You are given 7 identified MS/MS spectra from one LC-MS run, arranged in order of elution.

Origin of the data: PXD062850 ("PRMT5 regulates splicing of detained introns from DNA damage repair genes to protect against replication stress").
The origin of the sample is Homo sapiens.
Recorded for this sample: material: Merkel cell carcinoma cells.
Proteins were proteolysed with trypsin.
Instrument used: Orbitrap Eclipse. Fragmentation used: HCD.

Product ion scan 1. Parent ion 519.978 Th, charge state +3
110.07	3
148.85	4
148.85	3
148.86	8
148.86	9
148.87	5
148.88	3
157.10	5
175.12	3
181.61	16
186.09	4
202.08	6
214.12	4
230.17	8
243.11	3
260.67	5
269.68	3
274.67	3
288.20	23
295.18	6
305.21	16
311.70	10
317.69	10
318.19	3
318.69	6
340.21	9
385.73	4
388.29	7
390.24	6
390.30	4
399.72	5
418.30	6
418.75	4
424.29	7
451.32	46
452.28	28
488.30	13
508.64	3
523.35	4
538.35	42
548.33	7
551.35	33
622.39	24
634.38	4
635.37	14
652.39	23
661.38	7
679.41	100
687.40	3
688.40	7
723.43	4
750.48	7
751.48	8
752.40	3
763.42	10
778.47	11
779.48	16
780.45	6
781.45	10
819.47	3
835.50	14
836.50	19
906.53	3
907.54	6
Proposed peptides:
* (+304.21)-FVAGVGANSK(+304.21) [confident]
Matched peaks:
110.07	3 [unassigned]
148.85	4 [unassigned]
148.85	3 [unassigned]
148.86	8 [unassigned]
148.86	9 [unassigned]
148.87	5 [unassigned]
148.88	3 [unassigned]
157.10	5 [internal GV]
175.12	3 [unassigned]
181.61	16 [unassigned]
186.09	4 [internal AN]
202.08	6 [internal NS]
214.12	4 [internal GVG]
230.17	8 [unassigned]
243.11	3 [internal GAN]
260.67	5 [y2-18^2]
269.68	3 [y2^2]
274.67	3 [unassigned]
288.20	23 [unassigned]
295.18	6 [unassigned]
305.21	16 [cleaved tag]
311.70	10 [unassigned]
317.69	10 [y3-18^2]
318.19	3 [y3-17^2]
318.69	6 [unassigned]
340.21	9 [unassigned]
385.73	4 [unassigned]
388.29	7 [unassigned]
390.24	6 [unassigned]
390.30	4 [unassigned]
399.72	5 [unassigned]
418.30	6 [unassigned]
418.75	4 [unassigned]
424.29	7 [a1]
451.32	46 [y1]
452.28	28 [b1]
488.30	13 [unassigned]
508.64	3 [unassigned]
523.35	4 [a2]
538.35	42 [y2]
548.33	7 [unassigned]
551.35	33 [b2]
622.39	24 [b3]
634.38	4 [y3-18]
635.37	14 [y3-17]
652.39	23 [y3]
661.38	7 [unassigned]
679.41	100 [b4]
687.40	3 [unassigned]
688.40	7 [unassigned]
723.43	4 [y4]
750.48	7 [a5]
751.48	8 [unassigned]
752.40	3 [unassigned]
763.42	10 [y5-17]
778.47	11 [b5]
779.48	16 [unassigned]
780.45	6 [y5]
781.45	10 [unassigned]
819.47	3 [unassigned]
835.50	14 [b6]
836.50	19 [unassigned]
906.53	3 [b7]
907.54	6 [unassigned]

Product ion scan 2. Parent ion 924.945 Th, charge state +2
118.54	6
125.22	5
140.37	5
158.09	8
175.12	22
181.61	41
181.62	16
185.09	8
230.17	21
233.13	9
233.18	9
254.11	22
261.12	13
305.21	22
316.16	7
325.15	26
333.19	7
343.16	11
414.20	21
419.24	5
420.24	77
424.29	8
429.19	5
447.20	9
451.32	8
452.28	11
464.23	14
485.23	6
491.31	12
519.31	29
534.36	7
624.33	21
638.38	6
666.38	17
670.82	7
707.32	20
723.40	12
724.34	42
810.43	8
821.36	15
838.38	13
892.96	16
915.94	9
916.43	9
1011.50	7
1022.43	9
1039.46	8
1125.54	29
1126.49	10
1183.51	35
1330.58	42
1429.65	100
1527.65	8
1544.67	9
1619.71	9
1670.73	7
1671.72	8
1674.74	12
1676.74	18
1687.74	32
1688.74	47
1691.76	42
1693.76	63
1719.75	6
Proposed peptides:
* (+304.21)-DVFGSNSNPYMGTR [confident]
Matched peaks:
118.54	6 [unassigned]
125.22	5 [unassigned]
140.37	5 [unassigned]
158.09	8 [y1-17]
175.12	22 [y1]
181.61	41 [unassigned]
181.62	16 [unassigned]
185.09	8 [unassigned]
230.17	21 [unassigned]
233.13	9 [internal PY-28]
233.18	9 [unassigned]
254.11	22 [unassigned]
261.12	13 [internal PY]
305.21	22 [cleaved tag]
316.16	7 [y3-17]
325.15	26 [unassigned]
333.19	7 [y3]
343.16	11 [unassigned]
414.20	21 [unassigned]
419.24	5 [unassigned]
420.24	77 [b1]
424.29	8 [unassigned]
429.19	5 [unassigned]
447.20	9 [y4-17]
451.32	8 [unassigned]
452.28	11 [unassigned]
464.23	14 [y4]
485.23	6 [unassigned]
491.31	12 [a2]
519.31	29 [b2]
534.36	7 [unassigned]
624.33	21 [unassigned]
638.38	6 [a3]
666.38	17 [b3]
670.82	7 [unassigned]
707.32	20 [y6-17]
723.40	12 [b4]
724.34	42 [y6]
810.43	8 [b5]
821.36	15 [y7-17]
838.38	13 [y7]
892.96	16 [unassigned]
915.94	9 [precursor-18^2]
916.43	9 [precursor-17^2]
1011.50	7 [b7]
1022.43	9 [y9-17]
1039.46	8 [y9]
1125.54	29 [b8]
1126.49	10 [y10]
1183.51	35 [y11]
1330.58	42 [y12]
1429.65	100 [y13]
1527.65	8 [unassigned]
1544.67	9 [unassigned]
1619.71	9 [unassigned]
1670.73	7 [unassigned]
1671.72	8 [unassigned]
1674.74	12 [unassigned]
1676.74	18 [unassigned]
1687.74	32 [unassigned]
1688.74	47 [unassigned]
1691.76	42 [unassigned]
1693.76	63 [unassigned]
1719.75	6 [unassigned]

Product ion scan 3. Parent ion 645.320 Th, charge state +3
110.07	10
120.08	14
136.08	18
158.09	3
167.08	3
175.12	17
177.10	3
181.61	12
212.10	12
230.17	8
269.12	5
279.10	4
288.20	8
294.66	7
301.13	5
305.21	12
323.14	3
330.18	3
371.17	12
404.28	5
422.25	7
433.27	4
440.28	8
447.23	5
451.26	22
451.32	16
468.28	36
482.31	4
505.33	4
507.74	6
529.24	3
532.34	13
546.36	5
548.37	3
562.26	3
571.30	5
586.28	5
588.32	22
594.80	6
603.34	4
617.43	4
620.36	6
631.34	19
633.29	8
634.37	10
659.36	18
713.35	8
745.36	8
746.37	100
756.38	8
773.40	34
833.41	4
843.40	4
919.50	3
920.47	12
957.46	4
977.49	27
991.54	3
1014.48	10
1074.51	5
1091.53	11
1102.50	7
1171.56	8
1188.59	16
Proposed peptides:
* (+304.21)-YYDPNGFNAHYLR [confident]
Matched peaks:
110.07	10 [imm(H)]
120.08	14 [imm(F)]
136.08	18 [imm(Y)]
158.09	3 [y1-17]
167.08	3 [unassigned]
175.12	17 [y1]
177.10	3 [unassigned]
181.61	12 [unassigned]
212.10	12 [internal PN]
230.17	8 [unassigned]
269.12	5 [internal PNG]
279.10	4 [internal YD]
288.20	8 [y2]
294.66	7 [y4^2]
301.13	5 [internal HY]
305.21	12 [cleaved tag]
323.14	3 [internal NAH]
330.18	3 [y5^2]
371.17	12 [unassigned]
404.28	5 [unassigned]
422.25	7 [unassigned]
433.27	4 [unassigned]
440.28	8 [a1]
447.23	5 [unassigned]
451.26	22 [y3]
451.32	16 [unassigned]
468.28	36 [b1]
482.31	4 [unassigned]
505.33	4 [unassigned]
507.74	6 [unassigned]
529.24	3 [unassigned]
532.34	13 [unassigned]
546.36	5 [unassigned]
548.37	3 [unassigned]
562.26	3 [unassigned]
571.30	5 [y4-17]
586.28	5 [y10-17^2]
588.32	22 [y4]
594.80	6 [y10^2]
603.34	4 [a2]
617.43	4 [unassigned]
620.36	6 [unassigned]
631.34	19 [b2]
633.29	8 [unassigned]
634.37	10 [unassigned]
659.36	18 [y5]
713.35	8 [unassigned]
745.36	8 [unassigned]
746.37	100 [b3]
756.38	8 [y6-17]
773.40	34 [y6]
833.41	4 [unassigned]
843.40	4 [unassigned]
919.50	3 [unassigned]
920.47	12 [y7]
957.46	4 [b5]
977.49	27 [y8]
991.54	3 [unassigned]
1014.48	10 [b6]
1074.51	5 [y9-17]
1091.53	11 [y9]
1102.50	7 [unassigned]
1171.56	8 [y10-17]
1188.59	16 [y10]

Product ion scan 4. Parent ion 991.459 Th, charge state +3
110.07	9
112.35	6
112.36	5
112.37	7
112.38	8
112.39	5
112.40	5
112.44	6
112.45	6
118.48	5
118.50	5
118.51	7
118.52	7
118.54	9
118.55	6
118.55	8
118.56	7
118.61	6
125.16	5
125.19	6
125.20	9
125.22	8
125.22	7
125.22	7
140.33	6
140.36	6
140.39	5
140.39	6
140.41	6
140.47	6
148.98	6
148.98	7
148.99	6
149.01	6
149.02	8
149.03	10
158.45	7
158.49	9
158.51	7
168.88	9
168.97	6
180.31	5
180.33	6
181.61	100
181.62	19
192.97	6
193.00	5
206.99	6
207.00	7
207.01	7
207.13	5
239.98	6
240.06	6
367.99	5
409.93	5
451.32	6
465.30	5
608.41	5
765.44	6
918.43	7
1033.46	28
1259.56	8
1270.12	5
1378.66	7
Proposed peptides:
* (+304.21)-MGDFYDPEHPTPEEEENEAK(+304.21) [fairly confident]
Matched peaks:
110.07	9 [imm(H)]
112.35	6 [unassigned]
112.36	5 [unassigned]
112.37	7 [unassigned]
112.38	8 [unassigned]
112.39	5 [unassigned]
112.40	5 [unassigned]
112.44	6 [unassigned]
112.45	6 [unassigned]
118.48	5 [unassigned]
118.50	5 [unassigned]
118.51	7 [unassigned]
118.52	7 [unassigned]
118.54	9 [unassigned]
118.55	6 [unassigned]
118.55	8 [unassigned]
118.56	7 [unassigned]
118.61	6 [unassigned]
125.16	5 [unassigned]
125.19	6 [unassigned]
125.20	9 [unassigned]
125.22	8 [unassigned]
125.22	7 [unassigned]
125.22	7 [unassigned]
140.33	6 [unassigned]
140.36	6 [unassigned]
140.39	5 [unassigned]
140.39	6 [unassigned]
140.41	6 [unassigned]
140.47	6 [unassigned]
148.98	6 [unassigned]
148.98	7 [unassigned]
148.99	6 [unassigned]
149.01	6 [unassigned]
149.02	8 [unassigned]
149.03	10 [unassigned]
158.45	7 [unassigned]
158.49	9 [unassigned]
158.51	7 [unassigned]
168.88	9 [unassigned]
168.97	6 [unassigned]
180.31	5 [unassigned]
180.33	6 [unassigned]
181.61	100 [unassigned]
181.62	19 [unassigned]
192.97	6 [unassigned]
193.00	5 [unassigned]
206.99	6 [unassigned]
207.00	7 [unassigned]
207.01	7 [unassigned]
207.13	5 [unassigned]
239.98	6 [unassigned]
240.06	6 [unassigned]
367.99	5 [unassigned]
409.93	5 [unassigned]
451.32	6 [y1]
465.30	5 [unassigned]
608.41	5 [unassigned]
765.44	6 [y4]
918.43	7 [b5]
1033.46	28 [b6]
1259.56	8 [b8]
1270.12	5 [unassigned]
1378.66	7 [y9]

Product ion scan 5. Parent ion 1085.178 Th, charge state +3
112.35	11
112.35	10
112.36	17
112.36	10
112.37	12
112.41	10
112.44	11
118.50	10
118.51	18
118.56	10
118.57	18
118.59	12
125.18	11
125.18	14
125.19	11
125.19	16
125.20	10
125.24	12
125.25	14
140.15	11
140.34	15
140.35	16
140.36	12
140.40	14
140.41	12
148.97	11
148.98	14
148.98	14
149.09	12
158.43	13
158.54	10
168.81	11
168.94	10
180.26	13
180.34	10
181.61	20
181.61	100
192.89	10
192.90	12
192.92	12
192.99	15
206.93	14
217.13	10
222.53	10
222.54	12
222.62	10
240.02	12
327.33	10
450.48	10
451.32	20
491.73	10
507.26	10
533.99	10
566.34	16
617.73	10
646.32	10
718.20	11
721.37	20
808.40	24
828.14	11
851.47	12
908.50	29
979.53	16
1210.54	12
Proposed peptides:
* (+304.21)-SEEASWSESGVSSSSGDGPFAGGEVDK(+304.21) [fairly confident]
Matched peaks:
112.35	11 [unassigned]
112.35	10 [unassigned]
112.36	17 [unassigned]
112.36	10 [unassigned]
112.37	12 [unassigned]
112.41	10 [unassigned]
112.44	11 [unassigned]
118.50	10 [unassigned]
118.51	18 [unassigned]
118.56	10 [unassigned]
118.57	18 [unassigned]
118.59	12 [unassigned]
125.18	11 [unassigned]
125.18	14 [unassigned]
125.19	11 [unassigned]
125.19	16 [unassigned]
125.20	10 [unassigned]
125.24	12 [unassigned]
125.25	14 [unassigned]
140.15	11 [unassigned]
140.34	15 [unassigned]
140.35	16 [unassigned]
140.36	12 [unassigned]
140.40	14 [unassigned]
140.41	12 [unassigned]
148.97	11 [unassigned]
148.98	14 [unassigned]
148.98	14 [unassigned]
149.09	12 [unassigned]
158.43	13 [unassigned]
158.54	10 [unassigned]
168.81	11 [unassigned]
168.94	10 [unassigned]
180.26	13 [unassigned]
180.34	10 [unassigned]
181.61	20 [unassigned]
181.61	100 [unassigned]
192.89	10 [unassigned]
192.90	12 [unassigned]
192.92	12 [unassigned]
192.99	15 [unassigned]
206.93	14 [unassigned]
217.13	10 [unassigned]
222.53	10 [unassigned]
222.54	12 [unassigned]
222.62	10 [unassigned]
240.02	12 [unassigned]
327.33	10 [unassigned]
450.48	10 [unassigned]
451.32	20 [y1]
491.73	10 [unassigned]
507.26	10 [unassigned]
533.99	10 [unassigned]
566.34	16 [y2]
617.73	10 [unassigned]
646.32	10 [unassigned]
718.20	11 [unassigned]
721.37	20 [b4]
808.40	24 [b5]
828.14	11 [unassigned]
851.47	12 [y5]
908.50	29 [y6]
979.53	16 [y7]
1210.54	12 [b8]

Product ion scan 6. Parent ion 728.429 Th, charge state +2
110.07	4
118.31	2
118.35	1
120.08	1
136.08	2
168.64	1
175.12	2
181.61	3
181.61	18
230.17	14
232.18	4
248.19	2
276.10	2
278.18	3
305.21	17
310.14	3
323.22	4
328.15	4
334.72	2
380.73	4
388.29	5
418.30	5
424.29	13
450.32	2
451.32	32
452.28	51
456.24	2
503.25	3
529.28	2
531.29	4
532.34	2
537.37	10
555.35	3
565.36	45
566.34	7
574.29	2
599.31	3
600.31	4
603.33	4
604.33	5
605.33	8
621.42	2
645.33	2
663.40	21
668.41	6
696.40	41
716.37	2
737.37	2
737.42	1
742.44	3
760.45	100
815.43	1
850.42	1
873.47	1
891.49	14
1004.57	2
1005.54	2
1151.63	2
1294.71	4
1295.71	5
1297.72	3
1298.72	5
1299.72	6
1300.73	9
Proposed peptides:
* (+304.21)-FIMPPDK(+304.21) [confident]
Matched peaks:
110.07	4 [unassigned]
118.31	2 [unassigned]
118.35	1 [unassigned]
120.08	1 [imm(F)]
136.08	2 [unassigned]
168.64	1 [unassigned]
175.12	2 [unassigned]
181.61	3 [unassigned]
181.61	18 [unassigned]
230.17	14 [unassigned]
232.18	4 [unassigned]
248.19	2 [unassigned]
276.10	2 [unassigned]
278.18	3 [unassigned]
305.21	17 [cleaved tag]
310.14	3 [internal PPD]
323.22	4 [unassigned]
328.15	4 [unassigned]
334.72	2 [unassigned]
380.73	4 [y4^2]
388.29	5 [unassigned]
418.30	5 [unassigned]
424.29	13 [a1]
450.32	2 [unassigned]
451.32	32 [y1]
452.28	51 [b1]
456.24	2 [unassigned]
503.25	3 [unassigned]
529.28	2 [unassigned]
531.29	4 [unassigned]
532.34	2 [unassigned]
537.37	10 [a2]
555.35	3 [unassigned]
565.36	45 [b2]
566.34	7 [y2]
574.29	2 [unassigned]
599.31	3 [unassigned]
600.31	4 [unassigned]
603.33	4 [unassigned]
604.33	5 [unassigned]
605.33	8 [unassigned]
621.42	2 [unassigned]
645.33	2 [unassigned]
663.40	21 [y3]
668.41	6 [a3]
696.40	41 [b3]
716.37	2 [unassigned]
737.37	2 [unassigned]
737.42	1 [unassigned]
742.44	3 [y4-18]
760.45	100 [y4]
815.43	1 [unassigned]
850.42	1 [unassigned]
873.47	1 [y5-18]
891.49	14 [y5]
1004.57	2 [y6]
1005.54	2 [b6]
1151.63	2 [unassigned]
1294.71	4 [unassigned]
1295.71	5 [unassigned]
1297.72	3 [unassigned]
1298.72	5 [unassigned]
1299.72	6 [unassigned]
1300.73	9 [unassigned]

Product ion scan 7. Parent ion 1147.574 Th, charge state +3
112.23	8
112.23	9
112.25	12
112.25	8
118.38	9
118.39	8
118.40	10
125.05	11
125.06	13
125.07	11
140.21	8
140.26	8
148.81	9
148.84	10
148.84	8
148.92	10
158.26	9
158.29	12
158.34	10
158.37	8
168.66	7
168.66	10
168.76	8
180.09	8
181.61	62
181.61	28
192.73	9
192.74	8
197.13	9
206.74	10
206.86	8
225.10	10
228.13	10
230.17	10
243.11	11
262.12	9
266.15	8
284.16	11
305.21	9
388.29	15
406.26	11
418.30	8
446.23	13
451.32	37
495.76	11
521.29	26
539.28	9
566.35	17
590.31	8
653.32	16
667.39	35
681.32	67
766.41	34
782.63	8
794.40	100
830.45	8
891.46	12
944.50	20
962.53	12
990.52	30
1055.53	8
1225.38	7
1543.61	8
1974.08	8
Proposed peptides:
* (+304.21)-TDC(+57.02)LPVSSTAQNINFSESIQNYTDK(+304.21) [fairly confident]
Matched peaks:
112.23	8 [unassigned]
112.23	9 [unassigned]
112.25	12 [unassigned]
112.25	8 [unassigned]
118.38	9 [unassigned]
118.39	8 [unassigned]
118.40	10 [unassigned]
125.05	11 [unassigned]
125.06	13 [unassigned]
125.07	11 [unassigned]
140.21	8 [unassigned]
140.26	8 [unassigned]
148.81	9 [unassigned]
148.84	10 [unassigned]
148.84	8 [unassigned]
148.92	10 [unassigned]
158.26	9 [unassigned]
158.29	12 [unassigned]
158.34	10 [unassigned]
158.37	8 [unassigned]
168.66	7 [unassigned]
168.66	10 [unassigned]
168.76	8 [unassigned]
180.09	8 [unassigned]
181.61	62 [unassigned]
181.61	28 [unassigned]
192.73	9 [unassigned]
192.74	8 [unassigned]
197.13	9 [internal PV]
206.74	10 [unassigned]
206.86	8 [unassigned]
225.10	10 [unassigned]
228.13	10 [internal NI]
230.17	10 [unassigned]
243.11	11 [internal QN]
262.12	9 [internal NF]
266.15	8 [internal PVS-18]
284.16	11 [internal PVS]
305.21	9 [cleaved tag]
388.29	15 [unassigned]
406.26	11 [b1]
418.30	8 [unassigned]
446.23	13 [unassigned]
451.32	37 [y1]
495.76	11 [unassigned]
521.29	26 [b2]
539.28	9 [unassigned]
566.35	17 [y2]
590.31	8 [unassigned]
653.32	16 [a3]
667.39	35 [y3]
681.32	67 [b3]
766.41	34 [a4]
782.63	8 [unassigned]
794.40	100 [b4]
830.45	8 [y4]
891.46	12 [b5]
944.50	20 [y5]
962.53	12 [a6]
990.52	30 [b6]
1055.53	8 [y6-17]
1225.38	7 [unassigned]
1543.61	8 [unassigned]
1974.08	8 [unassigned]